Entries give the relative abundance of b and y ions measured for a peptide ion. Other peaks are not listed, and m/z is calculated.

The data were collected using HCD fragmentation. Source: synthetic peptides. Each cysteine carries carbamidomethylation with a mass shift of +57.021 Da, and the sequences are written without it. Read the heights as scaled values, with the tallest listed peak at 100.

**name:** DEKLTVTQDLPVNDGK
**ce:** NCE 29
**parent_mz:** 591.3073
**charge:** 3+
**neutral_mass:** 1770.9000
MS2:
147.11 -> 3 "y1"
204.13 -> 6 "y2"
245.08 -> 4 "b2"
315.17 -> 24 "y6 2+"
319.16 -> 3 "y3"
371.71 -> 2 "y7 2+"
373.17 -> 1 "b3"
394.21 -> 2 "b7 2+"
433.20 -> 11 "y4"
458.24 -> 2 "b8 2+"
486.26 -> 5 "b4"
515.76 -> 5 "b9 2+"
532.27 -> 7 "y5"
543.77 -> 1 "y10 2+"
587.30 -> 10 "b5"
629.33 -> 100 "y6"
670.36 -> 2 "b12 2+"
686.37 -> 15 "b6"
742.41 -> 9 "y7"
787.42 -> 5 "b7"
857.44 -> 14 "y8"
915.48 -> 2 "b8"
985.49 -> 2 "y9"
1030.51 -> 23 "b9"
1143.59 -> 1 "b10"
//

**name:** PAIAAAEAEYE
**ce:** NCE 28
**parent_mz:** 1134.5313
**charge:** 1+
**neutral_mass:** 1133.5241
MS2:
148.06 -> 2 "y1"
169.10 -> 33 "b2"
282.18 -> 61 "b3"
311.12 -> 11 "y2"
353.22 -> 79 "b4"
424.26 -> 92 "b5"
440.17 -> 1 "y3"
495.29 -> 83 "b6"
624.34 -> 100 "b7"
640.25 -> 2 "y5"
695.37 -> 80 "b8"
782.32 -> 4 "y7"
824.41 -> 76 "b9"
853.36 -> 3 "y8"
966.44 -> 2 "y9"
987.48 -> 21 "b10"
//

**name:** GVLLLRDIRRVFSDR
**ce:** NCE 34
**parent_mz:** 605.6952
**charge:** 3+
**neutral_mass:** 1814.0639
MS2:
157.10 -> 3 "b2"
175.12 -> 100 "y1"
270.18 -> 8 "b3"
290.15 -> 1 "y2"
383.27 -> 3 "b4"
390.21 -> 7 "y6 2+"
518.83 -> 3 "b9 2+"
524.25 -> 3 "y4"
524.80 -> 35 "y8 2+"
582.32 -> 3 "y9 2+"
596.89 -> 3 "b10 2+"
623.31 -> 6 "y5"
652.45 -> 3 "b6"
763.47 -> 4 "b13 2+"
767.48 -> 61 "b7"
820.98 -> 32 "b14 2+"
//

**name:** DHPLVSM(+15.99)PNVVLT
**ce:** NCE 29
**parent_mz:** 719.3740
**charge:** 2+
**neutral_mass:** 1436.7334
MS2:
120.07 -> 4 "y1"
233.15 -> 33 "y2"
253.09 -> 36 "b2"
332.22 -> 3 "y3"
463.23 -> 7 "b4"
504.23 -> 57 "b9 2+"
553.77 -> 100 "b10 2+"
562.30 -> 18 "b5"
603.30 -> 12 "b11 2+"
642.38 -> 3 "y6"
649.33 -> 7 "b6"
796.37 -> 47 "b7"
1007.46 -> 13 "b9"
1106.53 -> 34 "b10"
1205.60 -> 27 "b11"
//

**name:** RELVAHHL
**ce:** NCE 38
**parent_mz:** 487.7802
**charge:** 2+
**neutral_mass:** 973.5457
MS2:
269.16 -> 48 "y2"
286.15 -> 3 "b2"
353.70 -> 4 "b6 2+"
399.24 -> 6 "b3"
406.22 -> 2 "y3"
422.23 -> 3 "b7 2+"
498.30 -> 10 "b4"
569.34 -> 45 "b5"
706.40 -> 100 "b6"
//

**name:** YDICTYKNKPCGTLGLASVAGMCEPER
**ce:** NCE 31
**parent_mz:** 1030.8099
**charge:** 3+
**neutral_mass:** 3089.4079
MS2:
175.12 -> 17 "y1"
279.10 -> 33 "b2"
392.18 -> 20 "b3"
401.21 -> 30 "y3"
530.26 -> 3 "y4"
552.21 -> 7 "b4"
653.26 -> 3 "b5"
690.29 -> 17 "y5"
816.32 -> 3 "b6"
821.33 -> 10 "y6"
857.90 -> 3 "b14 2+"
878.35 -> 63 "y7"
949.39 -> 100 "y8"
952.94 -> 27 "y18 2+"
978.47 -> 17 "b17 2+"
1016.98 -> 7 "y19 2+"
1048.46 -> 37 "y9"
1058.46 -> 7 "b8"
1071.52 -> 7 "b19 2+"
1074.01 -> 13 "y20 2+"
1135.49 -> 90 "y10"
1138.05 -> 17 "y21 2+"
1186.56 -> 7 "b9"
1206.52 -> 63 "y11"
1219.58 -> 17 "y22 2+"
1270.11 -> 10 "y23 2+"
1319.61 -> 17 "y12"
1350.12 -> 7 "y24 2+"
1376.63 -> 47 "y13"
1489.71 -> 7 "y14"
1647.78 -> 7 "y16"
//

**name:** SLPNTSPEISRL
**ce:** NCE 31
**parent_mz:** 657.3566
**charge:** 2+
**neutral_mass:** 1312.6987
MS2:
201.12 -> 6 "b2"
288.20 -> 2 "y2"
357.71 -> 7 "y6 2+"
375.24 -> 7 "y3"
488.32 -> 8 "y4"
557.30 -> 90 "y10 2+"
617.36 -> 4 "y5"
714.41 -> 100 "y6"
801.45 -> 39 "y7"
902.49 -> 48 "y8"
1016.54 -> 32 "y9"
1113.59 -> 35 "y10"
//

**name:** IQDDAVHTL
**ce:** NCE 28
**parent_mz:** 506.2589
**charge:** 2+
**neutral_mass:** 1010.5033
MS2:
132.10 -> 19 "y1"
233.15 -> 8 "y2"
242.15 -> 36 "b2"
357.18 -> 2 "b3"
370.21 -> 38 "y3"
390.19 -> 2 "b7 2+"
440.71 -> 36 "b8 2+"
449.72 -> 18 "y8 2+"
469.28 -> 5 "y4"
540.31 -> 11 "y5"
642.31 -> 2 "b6"
655.34 -> 9 "y6"
770.37 -> 100 "y7"
779.37 -> 3 "b7"
880.42 -> 15 "b8"
898.43 -> 14 "y8"
//

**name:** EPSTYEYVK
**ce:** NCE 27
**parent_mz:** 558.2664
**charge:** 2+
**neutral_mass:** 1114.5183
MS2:
147.11 -> 76 "y1"
227.10 -> 5 "b2"
246.18 -> 35 "y2"
401.70 -> 9 "y6 2+"
409.24 -> 48 "y3"
445.22 -> 17 "y7 2+"
493.75 -> 27 "y8 2+"
538.29 -> 78 "y4"
701.35 -> 100 "y5"
802.40 -> 29 "y6"
889.43 -> 63 "y7"
//

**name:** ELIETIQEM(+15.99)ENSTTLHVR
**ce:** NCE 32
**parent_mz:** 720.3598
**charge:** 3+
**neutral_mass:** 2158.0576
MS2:
175.12 -> 31 "y1"
243.13 -> 100 "b2"
274.19 -> 21 "y2"
356.22 -> 7 "b3"
411.25 -> 52 "y3"
524.33 -> 20 "y4"
602.29 -> 14 "y10 2+"
625.38 -> 30 "y5"
666.81 -> 20 "y11 2+"
726.43 -> 31 "y6"
730.84 -> 26 "y12 2+"
787.39 -> 29 "y13 2+"
813.46 -> 41 "y7"
837.91 -> 34 "y14 2+"
902.43 -> 27 "y15 2+"
927.50 -> 48 "y8"
958.97 -> 7 "y16 2+"
1056.54 -> 34 "y9"
1203.58 -> 23 "y10"
1332.62 -> 18 "y11"
1460.68 -> 11 "y12"
//

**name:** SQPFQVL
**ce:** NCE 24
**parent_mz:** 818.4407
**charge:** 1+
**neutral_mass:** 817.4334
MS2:
216.10 -> 5 "b2"
359.23 -> 5 "y3"
460.22 -> 5 "b4"
588.28 -> 18 "b5"
603.35 -> 100 "y5"
687.35 -> 35 "b6"
//